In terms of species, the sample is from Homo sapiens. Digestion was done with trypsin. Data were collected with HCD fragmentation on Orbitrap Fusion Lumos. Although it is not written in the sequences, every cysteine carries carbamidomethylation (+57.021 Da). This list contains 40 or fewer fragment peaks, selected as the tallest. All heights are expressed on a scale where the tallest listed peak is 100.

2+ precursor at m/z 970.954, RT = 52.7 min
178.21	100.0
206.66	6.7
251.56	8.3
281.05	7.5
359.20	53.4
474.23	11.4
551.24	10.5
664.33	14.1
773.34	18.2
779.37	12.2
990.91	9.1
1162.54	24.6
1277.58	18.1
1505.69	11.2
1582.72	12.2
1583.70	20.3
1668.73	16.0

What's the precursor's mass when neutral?
Taking the proton mass 1.00728 off the m/z and then multiplying by 2 gives 1939.893 Da.

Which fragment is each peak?
- y(3) +PSR, 359.20
- y(4) +D, 474.23
- y(7) +SPD, 773.34
- y(9) +FK[+114.0429], 1162.54
- y(10) +D, 1277.58
- y(12) +DL, 1505.69
- y(13) +Y, 1668.73
- b(5), 551.24
- b(6) +L, 664.33
- b(7) +D, 779.37
- b(13), 1582.72

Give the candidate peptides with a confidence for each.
{"SGKYDLDFK[+114.0429]SPDDPSR": "firm, 99%"}

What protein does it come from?
Alpha-enolase (ENO1, P06733), residues 254 to 269.